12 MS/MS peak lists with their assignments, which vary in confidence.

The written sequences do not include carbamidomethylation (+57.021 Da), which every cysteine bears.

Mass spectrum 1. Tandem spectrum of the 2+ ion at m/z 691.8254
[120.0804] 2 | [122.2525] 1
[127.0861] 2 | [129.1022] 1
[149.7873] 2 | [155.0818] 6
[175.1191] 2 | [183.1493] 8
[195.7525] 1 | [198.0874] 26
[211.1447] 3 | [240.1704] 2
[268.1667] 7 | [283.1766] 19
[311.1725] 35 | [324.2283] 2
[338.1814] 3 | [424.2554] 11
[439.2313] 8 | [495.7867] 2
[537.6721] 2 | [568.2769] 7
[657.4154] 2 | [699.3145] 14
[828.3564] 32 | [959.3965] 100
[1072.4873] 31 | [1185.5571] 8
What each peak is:
* 175.12 = y1
* 338.18 = y2
* 439.23 = y3
* 568.28 = y4
* 699.31 = y5
* 828.36 = y6
* 959.40 = y7
* 1072.49 = y8
* 1185.56 = y9
* 198.09 = b2
* 311.17 = b3
* 424.26 = b4
* 283.18 = a3
* 183.15 = PL-CO internal
* 211.14 = PL internal
* 324.23 = PLL internal
Candidate: (carb)-GPLLMEMETYR
Estimated confidence: 0.85
Monoisotopic mass: 1381.6370 Da; Mass error: -0.6 ppm; Organism: Trichoplusia ni; Order not fixed by the main ion series: G1-P2

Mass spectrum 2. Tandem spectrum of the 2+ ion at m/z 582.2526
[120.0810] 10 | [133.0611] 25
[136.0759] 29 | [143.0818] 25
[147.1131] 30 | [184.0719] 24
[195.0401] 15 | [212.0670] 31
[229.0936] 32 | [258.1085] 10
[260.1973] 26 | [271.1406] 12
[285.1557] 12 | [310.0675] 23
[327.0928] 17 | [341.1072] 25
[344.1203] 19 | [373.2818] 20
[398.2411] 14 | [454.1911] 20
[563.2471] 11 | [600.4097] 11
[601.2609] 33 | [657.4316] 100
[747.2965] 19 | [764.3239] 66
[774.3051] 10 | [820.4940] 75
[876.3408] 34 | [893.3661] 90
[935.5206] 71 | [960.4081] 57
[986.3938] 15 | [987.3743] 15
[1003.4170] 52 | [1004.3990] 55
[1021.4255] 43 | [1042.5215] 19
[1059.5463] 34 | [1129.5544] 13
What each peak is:
* 133.06 = y1
* 341.11 = y3
* 454.19 = y4
* 601.26 = y5
* 764.32 = y6
* 893.37 = y7
* 1021.43 = y8
* 143.08 = b2
* 271.14 = b3
* 563.25 = b5
* 960.41 = b8
* 747.30 = y6-NH3
* 876.34 = y7-NH3
* 1003.42 = y8-H2O
* 1004.40 = y8-NH3
* 258.11 = QE internal
* 120.08 = Imm-F
* 136.08 = Imm-Y
Candidate: AAQEYFIDAN plus a sodium ion in place of a proton (+21.982 Da), site not determined
Estimated confidence: 0.90

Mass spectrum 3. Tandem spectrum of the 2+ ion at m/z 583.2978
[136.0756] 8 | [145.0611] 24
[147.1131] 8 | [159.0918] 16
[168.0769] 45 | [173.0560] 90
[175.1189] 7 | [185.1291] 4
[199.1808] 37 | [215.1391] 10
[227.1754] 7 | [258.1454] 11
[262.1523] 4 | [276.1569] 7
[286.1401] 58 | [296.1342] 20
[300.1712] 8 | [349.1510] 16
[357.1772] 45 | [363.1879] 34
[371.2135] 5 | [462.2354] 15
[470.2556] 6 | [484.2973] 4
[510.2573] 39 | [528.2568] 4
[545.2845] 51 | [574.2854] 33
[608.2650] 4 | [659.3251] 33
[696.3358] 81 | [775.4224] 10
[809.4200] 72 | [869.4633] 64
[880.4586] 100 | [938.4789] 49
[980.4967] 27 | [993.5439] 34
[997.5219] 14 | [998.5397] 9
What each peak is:
* 147.11 = y1
* 276.16 = y2
* 363.19 = y3
* 510.26 = y4
* 696.34 = y5
* 809.42 = y6
* 880.46 = y7
* 993.54 = y8
* 173.06 = b1
* 286.14 = b2
* 357.18 = b3
* 145.06 = a1
* 258.15 = a2
* 185.13 = IA internal
* 300.17 = LW internal
* 159.09 = Imm-W
Candidate: (carb)-EIALWFSEK
Estimated confidence: 0.90
Monoisotopic mass: 1164.5815 Da; Mass error: -0.4 ppm; Organism: Trichoplusia ni; Order not fixed by the main ion series: none

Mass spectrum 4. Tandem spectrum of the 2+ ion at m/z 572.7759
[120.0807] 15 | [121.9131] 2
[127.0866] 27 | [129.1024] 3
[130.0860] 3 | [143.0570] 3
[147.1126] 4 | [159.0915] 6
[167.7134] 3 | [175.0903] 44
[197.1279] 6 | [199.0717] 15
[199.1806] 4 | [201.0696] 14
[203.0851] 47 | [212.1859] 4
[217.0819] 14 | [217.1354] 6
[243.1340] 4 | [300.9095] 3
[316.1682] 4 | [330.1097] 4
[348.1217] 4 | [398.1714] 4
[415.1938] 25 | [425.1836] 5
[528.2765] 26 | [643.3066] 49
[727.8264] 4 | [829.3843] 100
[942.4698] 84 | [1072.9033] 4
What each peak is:
* 147.11 = y1
* 415.19 = y4
* 528.28 = y5
* 643.31 = y6
* 829.38 = y7
* 942.47 = y8
* 203.09 = b2
* 316.17 = b3
* 129.10 = y1-H2O
* 130.09 = y1-NH3
* 398.17 = y4-NH3
* 175.09 = a2
* 159.09 = Imm-W
Candidate: AMLWDLND(-h2o)GK
Estimated confidence: 0.85
Monoisotopic mass: 1143.5383 Da; Mass error: -0.9 ppm; Organism: Spodoptera frugiperda; Order not fixed by the main ion series: A1-M2, N7-G9

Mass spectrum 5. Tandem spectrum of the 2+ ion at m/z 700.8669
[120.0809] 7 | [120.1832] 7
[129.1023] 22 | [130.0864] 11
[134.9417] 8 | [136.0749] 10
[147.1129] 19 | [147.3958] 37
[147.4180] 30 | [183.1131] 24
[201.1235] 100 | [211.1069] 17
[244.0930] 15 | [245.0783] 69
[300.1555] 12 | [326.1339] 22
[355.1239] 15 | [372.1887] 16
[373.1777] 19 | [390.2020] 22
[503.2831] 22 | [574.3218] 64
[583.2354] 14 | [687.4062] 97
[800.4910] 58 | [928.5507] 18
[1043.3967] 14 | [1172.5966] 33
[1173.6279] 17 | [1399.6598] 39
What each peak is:
* 147.11 = y1
* 390.20 = y3
* 503.28 = y4
* 574.32 = y5
* 687.41 = y6
* 800.49 = y7
* 928.55 = y8
* 129.10 = y1-H2O
* 130.09 = y1-NH3
* 372.19 = y3-H2O
* 373.18 = y3-NH3
* 211.11 = b2-H2O
* 326.13 = b3-H2O
* 583.24 = b5-H2O
* 201.12 = a2
* 244.09 = QN(deam) internal
* 245.08 = DE internal
Candidate: EVDEQILAIQN(deam)K
Estimated confidence: 0.95
Monoisotopic mass: 1399.7195 Da; Mass error: -0.2 ppm; Organism: Trichoplusia ni; Order not fixed by the main ion series: E1-E4, Q10-N11

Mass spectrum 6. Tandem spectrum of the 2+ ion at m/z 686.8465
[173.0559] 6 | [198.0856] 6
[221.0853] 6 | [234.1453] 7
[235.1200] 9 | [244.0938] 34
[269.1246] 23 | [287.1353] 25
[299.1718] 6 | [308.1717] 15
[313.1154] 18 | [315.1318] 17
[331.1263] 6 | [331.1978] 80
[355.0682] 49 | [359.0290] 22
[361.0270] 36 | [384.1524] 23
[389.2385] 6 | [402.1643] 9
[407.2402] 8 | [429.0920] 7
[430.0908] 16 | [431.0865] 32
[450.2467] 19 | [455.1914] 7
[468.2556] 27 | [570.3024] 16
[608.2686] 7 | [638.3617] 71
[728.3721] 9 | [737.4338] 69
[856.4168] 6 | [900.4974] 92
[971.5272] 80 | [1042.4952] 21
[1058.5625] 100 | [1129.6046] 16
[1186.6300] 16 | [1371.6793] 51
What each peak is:
* 234.15 = y2
* 331.20 = y3
* 468.26 = y4
* 638.36 = y6
* 737.43 = y7
* 900.50 = y8
* 971.53 = y9
* 1058.56 = y10
* 1129.60 = y11
* 1186.63 = y12
* 244.09 = b3
* 315.13 = b4
* 402.16 = b5
* 1042.50 = b11
* 450.25 = y4-H2O
* 384.15 = b5-H2O
* 455.19 = b6-H2O
* 287.14 = a4
* 173.06 = N(deam)G internal
* 235.12 = HP internal
* 308.17 = GIH internal
* 331.13 = N(deam)GAS internal
* 407.24 = VGIH internal
Candidate: AN(deam)GASAYVGIHPSK
Estimated confidence: 0.95
Monoisotopic mass: 1371.6783 Da; Mass error: +0.1 ppm; Order not fixed by the main ion series: A1-N2, G9-I10, S13-K14

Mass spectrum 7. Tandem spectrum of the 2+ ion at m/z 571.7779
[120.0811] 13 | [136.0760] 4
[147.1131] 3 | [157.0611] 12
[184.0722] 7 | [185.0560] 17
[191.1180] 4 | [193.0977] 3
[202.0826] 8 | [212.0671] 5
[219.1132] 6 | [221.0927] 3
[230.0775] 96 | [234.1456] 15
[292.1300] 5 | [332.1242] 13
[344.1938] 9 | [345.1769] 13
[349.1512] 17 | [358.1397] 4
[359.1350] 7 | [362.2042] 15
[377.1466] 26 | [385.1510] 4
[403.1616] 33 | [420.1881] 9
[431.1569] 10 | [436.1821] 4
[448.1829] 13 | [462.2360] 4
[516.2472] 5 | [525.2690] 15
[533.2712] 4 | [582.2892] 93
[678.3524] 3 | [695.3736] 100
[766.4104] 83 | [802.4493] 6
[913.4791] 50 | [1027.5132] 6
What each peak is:
* 147.11 = y1
* 234.15 = y2
* 362.20 = y3
* 525.27 = y4
* 582.29 = y5
* 695.37 = y6
* 766.41 = y7
* 913.48 = y8
* 1027.51 = y9
* 230.08 = b2
* 377.15 = b3
* 448.18 = b4
* 344.19 = y3-H2O
* 345.18 = y3-NH3
* 678.35 = y6-NH3
* 212.07 = b2-H2O
* 359.14 = b3-H2O
* 431.16 = b4-NH3
* 202.08 = a2
* 349.15 = a3
* 420.19 = a4
* 191.12 = FA-CO internal
* 193.10 = GY-CO internal
* 219.11 = FA internal
* 221.09 = GY internal
* 292.13 = YQ internal
* 436.18 = GYQS internal
* 462.24 = LGYQ internal
* 120.08 = Imm-F
* 136.08 = Imm-Y
Candidate: N(deam)NFALGYQSK
Estimated confidence: 0.60
Alternatives: NN(deam)FALGYQSK, probability 0.40
Too few site-determining ions to place the modification firmly.

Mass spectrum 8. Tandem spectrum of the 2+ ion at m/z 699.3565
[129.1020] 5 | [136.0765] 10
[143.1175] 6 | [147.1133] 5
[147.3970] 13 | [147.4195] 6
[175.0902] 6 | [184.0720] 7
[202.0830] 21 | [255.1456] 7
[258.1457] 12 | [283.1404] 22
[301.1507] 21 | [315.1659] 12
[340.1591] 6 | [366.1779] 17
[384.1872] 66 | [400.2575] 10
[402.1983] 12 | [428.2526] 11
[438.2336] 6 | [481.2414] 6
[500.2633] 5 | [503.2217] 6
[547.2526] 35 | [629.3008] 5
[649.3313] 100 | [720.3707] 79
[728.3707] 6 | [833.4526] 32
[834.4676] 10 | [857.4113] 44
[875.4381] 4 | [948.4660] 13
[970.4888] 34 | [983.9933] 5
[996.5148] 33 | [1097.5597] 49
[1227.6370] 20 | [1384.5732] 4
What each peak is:
* 147.11 = y1
* 481.24 = y4
* 649.33 = y6
* 720.37 = y7
* 833.45 = y8
* 996.51 = y9
* 1097.56 = y10
* 202.08 = b2
* 301.15 = b3
* 402.20 = b4
* 129.10 = y1-H2O
* 184.07 = b2-H2O
* 283.14 = b3-H2O
* 384.19 = b4-H2O
* 547.25 = b5-H2O
* 340.16 = PAGN internal
* 503.22 = PAGNY internal
* 136.08 = Imm-Y
Candidate: (carb)-GTVTYIAPAGNYK
Estimated confidence: 0.90
Monoisotopic mass: 1396.6987 Da; Mass error: -0.2 ppm; Organism: Trichoplusia ni; Order not fixed by the main ion series: G1-T2, P8-A9, G10-Y12

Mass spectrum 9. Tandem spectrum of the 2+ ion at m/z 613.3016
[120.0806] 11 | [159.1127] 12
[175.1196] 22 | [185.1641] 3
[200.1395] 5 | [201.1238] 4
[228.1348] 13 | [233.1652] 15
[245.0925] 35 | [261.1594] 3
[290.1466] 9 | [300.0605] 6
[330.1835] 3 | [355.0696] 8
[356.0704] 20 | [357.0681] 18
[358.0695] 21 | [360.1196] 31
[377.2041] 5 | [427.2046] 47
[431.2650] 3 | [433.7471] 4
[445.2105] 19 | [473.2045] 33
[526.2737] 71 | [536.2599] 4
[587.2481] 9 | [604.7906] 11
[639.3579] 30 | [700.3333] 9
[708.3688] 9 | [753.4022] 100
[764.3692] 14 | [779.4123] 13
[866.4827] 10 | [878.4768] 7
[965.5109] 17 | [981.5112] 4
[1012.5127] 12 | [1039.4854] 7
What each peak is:
* 175.12 = y1
* 290.15 = y2
* 427.20 = y3
* 526.27 = y4
* 639.36 = y5
* 753.40 = y6
* 377.20 = y6^2+
* 866.48 = y7
* 433.75 = y7^2+
* 981.51 = y8
* 245.09 = b2
* 360.12 = b3
* 473.20 = b4
* 587.25 = b5
* 700.33 = b6
* 445.21 = a4
* 604.79 = precursor-NH3^2+
* 200.14 = IN-CO internal
* 228.13 = IN internal
* 120.08 = Imm-F
Candidate: FN(-nh3)DINIVHDR
Estimated confidence: 0.75

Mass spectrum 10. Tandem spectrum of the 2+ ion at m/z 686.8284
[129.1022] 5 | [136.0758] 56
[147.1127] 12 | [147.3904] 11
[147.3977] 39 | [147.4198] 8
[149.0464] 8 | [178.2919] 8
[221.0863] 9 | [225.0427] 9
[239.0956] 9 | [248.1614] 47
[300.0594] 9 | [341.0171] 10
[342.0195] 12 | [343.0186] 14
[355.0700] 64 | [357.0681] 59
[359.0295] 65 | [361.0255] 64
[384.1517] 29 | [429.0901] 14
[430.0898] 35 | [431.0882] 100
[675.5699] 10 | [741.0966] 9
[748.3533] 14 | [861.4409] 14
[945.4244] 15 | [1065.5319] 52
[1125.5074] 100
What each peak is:
* 147.11 = y1
* 248.16 = y2
* 748.35 = y6
* 861.44 = y7
* 1065.53 = y9
* 1125.51 = b10
* 129.10 = y1-H2O
* 136.08 = Imm-Y
Candidate: SGYGFINRN(deam)DTK
Estimated confidence: 0.60
Alternatives: SGYGFIN(deam)RNDTK, probability 0.25
Too few site-determining ions to place the modification firmly.

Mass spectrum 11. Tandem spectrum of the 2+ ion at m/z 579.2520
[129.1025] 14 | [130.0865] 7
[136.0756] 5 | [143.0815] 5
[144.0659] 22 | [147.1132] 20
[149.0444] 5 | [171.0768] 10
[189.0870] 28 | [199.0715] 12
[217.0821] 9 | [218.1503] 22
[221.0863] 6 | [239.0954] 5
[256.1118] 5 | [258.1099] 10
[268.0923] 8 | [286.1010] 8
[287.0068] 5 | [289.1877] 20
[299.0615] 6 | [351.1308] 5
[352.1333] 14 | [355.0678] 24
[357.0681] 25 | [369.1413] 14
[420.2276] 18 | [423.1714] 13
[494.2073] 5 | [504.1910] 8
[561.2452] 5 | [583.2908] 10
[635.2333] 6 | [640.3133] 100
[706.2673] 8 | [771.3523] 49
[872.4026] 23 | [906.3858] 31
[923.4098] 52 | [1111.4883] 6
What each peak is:
* 147.11 = y1
* 218.15 = y2
* 289.19 = y3
* 420.23 = y4
* 583.29 = y5
* 640.31 = y6
* 771.35 = y7
* 872.40 = y8
* 217.08 = b2
* 286.10 = b3
* 129.10 = y1-H2O
* 130.09 = y1-NH3
* 923.41 = y9-H2O
* 199.07 = b2-H2O
* 268.09 = b3-H2O
* 369.14 = b4-H2O
* 189.09 = a2
* 258.11 = a3
* 143.08 = AA internal
* 171.08 = TS(-h2o) internal
* 352.13 = MGY internal
* 423.17 = GYMA internal
* 136.08 = Imm-Y
Candidate: DTS(-h2o)TMGYMAAK
Estimated confidence: 0.85
Monoisotopic mass: 1156.4893 Da; Mass error: +0.1 ppm; Order not fixed by the main ion series: D1-T2

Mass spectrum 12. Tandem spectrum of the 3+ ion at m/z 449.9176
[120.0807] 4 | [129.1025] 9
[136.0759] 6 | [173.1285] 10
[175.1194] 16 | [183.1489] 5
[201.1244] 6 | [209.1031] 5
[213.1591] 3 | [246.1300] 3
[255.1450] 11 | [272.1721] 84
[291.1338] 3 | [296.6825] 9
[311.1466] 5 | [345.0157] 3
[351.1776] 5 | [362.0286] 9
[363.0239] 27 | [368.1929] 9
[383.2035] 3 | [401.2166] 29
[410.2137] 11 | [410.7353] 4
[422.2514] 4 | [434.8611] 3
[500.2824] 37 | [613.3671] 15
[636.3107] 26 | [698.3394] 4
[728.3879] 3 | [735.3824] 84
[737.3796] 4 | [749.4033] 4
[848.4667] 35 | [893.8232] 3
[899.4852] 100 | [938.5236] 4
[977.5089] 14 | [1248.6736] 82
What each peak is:
* 175.12 = y1
* 272.17 = y2
* 401.22 = y3
* 500.28 = y4
* 613.37 = y5
* 728.39 = y6
* 938.52 = y8
* 1248.67 = y11
* 410.21 = b4
* 735.38 = b7
* 368.19 = b7^2+
* 848.47 = b8
* 255.15 = y2-NH3
* 383.20 = y3-H2O
* 213.16 = LV internal
* 311.15 = N(-nh3)GR internal
Candidate: VN(-nh3)GRPLDLVEPR
Estimated confidence: 0.70

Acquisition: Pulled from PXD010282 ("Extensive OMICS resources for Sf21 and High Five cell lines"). The study covers Spodoptera frugiperda and Trichoplusia ni. Protease: trypsin. Charge deconvolution was applied to those fragments whose charge was readable.